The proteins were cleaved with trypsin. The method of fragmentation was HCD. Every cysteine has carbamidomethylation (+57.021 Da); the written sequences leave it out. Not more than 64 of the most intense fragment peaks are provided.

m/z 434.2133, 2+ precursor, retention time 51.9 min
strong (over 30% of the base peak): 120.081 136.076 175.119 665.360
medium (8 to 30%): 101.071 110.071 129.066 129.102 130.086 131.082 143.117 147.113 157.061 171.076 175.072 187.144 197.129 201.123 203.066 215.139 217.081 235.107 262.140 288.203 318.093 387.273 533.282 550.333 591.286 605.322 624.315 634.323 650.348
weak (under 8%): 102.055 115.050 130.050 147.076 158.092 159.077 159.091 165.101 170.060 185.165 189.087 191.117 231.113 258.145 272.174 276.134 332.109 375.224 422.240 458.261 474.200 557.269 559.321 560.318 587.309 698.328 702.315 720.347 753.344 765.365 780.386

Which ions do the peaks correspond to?
175.119: y1 +R
288.203: y2 +L
387.273: y3 +V
550.333: y4 +Y
665.360: y5 +D
780.386: y6 +D
203.066: b2 +SD
318.093: b3 +D
158.092: y1-NH3
175.072: a2
136.076: Y immonium

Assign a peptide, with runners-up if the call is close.
* SDDYVLR: confident, 99%

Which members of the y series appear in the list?
y1, y2, y3, y4, y5 and y6.

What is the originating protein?
Small ribosomal subunit protein eS1 (RPS1, P40910, Candida albicans), residues 130 to 136.

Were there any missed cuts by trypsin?
No.

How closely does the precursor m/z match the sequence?
The m/z calculates to 434.2140, so the error is -1.6 ppm.